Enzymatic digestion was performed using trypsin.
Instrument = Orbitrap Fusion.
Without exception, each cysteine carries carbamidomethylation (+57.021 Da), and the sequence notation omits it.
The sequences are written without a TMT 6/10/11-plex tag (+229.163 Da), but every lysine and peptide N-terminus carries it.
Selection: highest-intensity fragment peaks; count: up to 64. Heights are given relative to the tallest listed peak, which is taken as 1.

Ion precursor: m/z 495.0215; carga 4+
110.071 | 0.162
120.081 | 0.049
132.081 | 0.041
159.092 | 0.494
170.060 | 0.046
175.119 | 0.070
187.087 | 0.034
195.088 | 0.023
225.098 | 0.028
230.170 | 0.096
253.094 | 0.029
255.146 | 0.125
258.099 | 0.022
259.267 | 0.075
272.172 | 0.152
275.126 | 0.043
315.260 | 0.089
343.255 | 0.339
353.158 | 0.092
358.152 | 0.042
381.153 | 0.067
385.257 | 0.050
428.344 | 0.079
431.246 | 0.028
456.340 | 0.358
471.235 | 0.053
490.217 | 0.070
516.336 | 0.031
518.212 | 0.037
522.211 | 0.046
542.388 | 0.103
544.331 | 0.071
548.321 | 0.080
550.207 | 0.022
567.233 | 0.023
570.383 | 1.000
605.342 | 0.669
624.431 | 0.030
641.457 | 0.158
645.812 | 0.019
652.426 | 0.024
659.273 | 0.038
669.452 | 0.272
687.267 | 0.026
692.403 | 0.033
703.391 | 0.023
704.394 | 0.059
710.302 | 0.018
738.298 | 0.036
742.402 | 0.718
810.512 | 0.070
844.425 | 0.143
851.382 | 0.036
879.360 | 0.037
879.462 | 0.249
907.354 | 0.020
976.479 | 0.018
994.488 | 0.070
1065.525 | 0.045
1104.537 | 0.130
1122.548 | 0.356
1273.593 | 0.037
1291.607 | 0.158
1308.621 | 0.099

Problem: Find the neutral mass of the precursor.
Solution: The expression (m/z − 1.00728) × 4 evaluates to 1976.057 Da.

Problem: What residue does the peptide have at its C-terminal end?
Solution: It is arginine (R).

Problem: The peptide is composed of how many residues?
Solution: Residues: 15.

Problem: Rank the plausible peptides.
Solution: LINVWGADHHGYIPR - 0.99

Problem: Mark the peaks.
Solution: y1 at 175.119, y2 at 272.172, y3 at 385.257, y4 at 548.321, y5 at 605.342, y6 at 742.402, y7 at 879.462, y8 at 994.488, y9 at 1065.525, y10 at 1122.548, y11 at 1308.621, b1 at 343.255, b2 at 456.340, b3 at 570.383, b4 at 669.452, y2-NH3 at 255.146, y8-H2O at 976.479, y10-H2O at 1104.537, y11-NH3 at 1291.607, y11-H2O²⁺ at 645.812, b4-NH3 at 652.426, a1 at 315.260, a2 at 428.344, a3 at 542.388, a4 at 641.457, int HG at 195.088, int DH-CO at 225.098, int DH at 253.094, int HH at 275.126, int HGY at 358.152, int GADH at 381.153, int HGYI at 471.235, immonium H at 110.071, immonium W at 159.092, intact tag at 230.170

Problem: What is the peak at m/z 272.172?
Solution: What appears at m/z 272.172 is y2, namely the last 2 residues (PR), charge 1+.

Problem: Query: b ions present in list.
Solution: b1, b2, b3 and b4.